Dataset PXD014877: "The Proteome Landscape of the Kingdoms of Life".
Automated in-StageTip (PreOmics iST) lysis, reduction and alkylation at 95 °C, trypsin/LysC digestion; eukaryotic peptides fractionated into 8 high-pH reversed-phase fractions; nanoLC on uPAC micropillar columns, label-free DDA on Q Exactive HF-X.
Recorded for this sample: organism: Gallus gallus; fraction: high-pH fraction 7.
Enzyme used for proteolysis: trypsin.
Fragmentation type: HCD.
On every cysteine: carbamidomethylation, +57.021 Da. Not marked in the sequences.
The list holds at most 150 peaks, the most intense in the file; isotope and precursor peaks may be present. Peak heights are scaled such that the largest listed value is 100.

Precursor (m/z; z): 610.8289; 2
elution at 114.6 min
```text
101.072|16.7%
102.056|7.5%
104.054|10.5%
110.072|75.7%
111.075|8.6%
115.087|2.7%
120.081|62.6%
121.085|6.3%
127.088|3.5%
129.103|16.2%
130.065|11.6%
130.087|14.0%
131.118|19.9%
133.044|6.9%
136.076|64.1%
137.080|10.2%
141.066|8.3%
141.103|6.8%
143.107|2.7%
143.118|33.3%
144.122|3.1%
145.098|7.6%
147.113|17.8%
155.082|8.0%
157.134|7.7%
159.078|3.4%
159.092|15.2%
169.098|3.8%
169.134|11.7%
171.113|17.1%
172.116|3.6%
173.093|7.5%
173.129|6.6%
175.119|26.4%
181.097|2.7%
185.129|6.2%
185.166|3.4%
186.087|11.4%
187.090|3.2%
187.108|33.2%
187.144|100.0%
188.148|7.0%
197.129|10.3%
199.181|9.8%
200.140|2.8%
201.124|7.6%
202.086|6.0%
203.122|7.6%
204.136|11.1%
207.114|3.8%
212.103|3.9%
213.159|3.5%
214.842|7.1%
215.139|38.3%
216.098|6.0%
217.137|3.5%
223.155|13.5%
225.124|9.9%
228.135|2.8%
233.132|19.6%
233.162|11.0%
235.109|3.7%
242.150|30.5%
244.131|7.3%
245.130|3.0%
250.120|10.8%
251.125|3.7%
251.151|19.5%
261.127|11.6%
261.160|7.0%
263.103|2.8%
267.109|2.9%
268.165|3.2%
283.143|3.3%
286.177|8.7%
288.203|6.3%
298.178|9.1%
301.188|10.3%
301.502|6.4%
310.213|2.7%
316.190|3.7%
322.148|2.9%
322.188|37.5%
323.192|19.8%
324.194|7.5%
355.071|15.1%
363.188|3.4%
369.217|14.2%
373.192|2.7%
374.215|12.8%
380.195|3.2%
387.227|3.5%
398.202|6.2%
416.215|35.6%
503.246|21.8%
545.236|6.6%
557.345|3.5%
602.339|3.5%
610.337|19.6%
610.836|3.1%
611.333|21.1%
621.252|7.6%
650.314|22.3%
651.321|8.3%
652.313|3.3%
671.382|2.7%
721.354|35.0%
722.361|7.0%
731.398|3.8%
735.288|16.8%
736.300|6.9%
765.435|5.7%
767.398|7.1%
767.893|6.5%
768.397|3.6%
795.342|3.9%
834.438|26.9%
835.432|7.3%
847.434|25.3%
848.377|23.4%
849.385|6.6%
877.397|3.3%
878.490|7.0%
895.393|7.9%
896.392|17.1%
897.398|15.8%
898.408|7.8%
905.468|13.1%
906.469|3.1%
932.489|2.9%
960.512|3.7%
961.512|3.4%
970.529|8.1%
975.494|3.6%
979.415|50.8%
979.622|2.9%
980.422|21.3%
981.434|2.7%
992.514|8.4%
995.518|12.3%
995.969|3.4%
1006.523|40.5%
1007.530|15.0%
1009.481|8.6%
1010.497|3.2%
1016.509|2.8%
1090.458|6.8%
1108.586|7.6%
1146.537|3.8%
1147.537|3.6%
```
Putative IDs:
1. TITALAFSPDGK (99%)
PTMs: none
Chemical formula: C55H89N13O18
Monoisotopic mass: 1219.6449 Da
Explained intensity: 33%
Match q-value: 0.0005
Measured neutral mass: 1219.643 Da
Order not fixed by the main ion series: T1-I2, P9-D10
Peak identities:
  147.113 y1
  204.136 y2
  416.215 y4
  503.246 y5
  650.314 y6
  721.354 y7
  834.438 y8
  905.468 y9
  1006.523 y10
  215.139 b2
  316.190 b3
  387.227 b4
  129.103 y1-H2O
  130.087 y1-NH3
  187.108 y2-NH3
  398.202 y4-H2O
  197.129 b2-H2O
  298.178 b3-H2O
  369.217 b4-H2O
  187.144 a2
  268.165 ITA-H2O internal
  286.177 ITA internal
  120.081 imm. F
  121.085 imm. F M+1
  188.148 a2 M+1
  651.321 y6 M+1
  722.361 y7 M+1
  906.469 y9 M+1
  1007.530 y10 M+1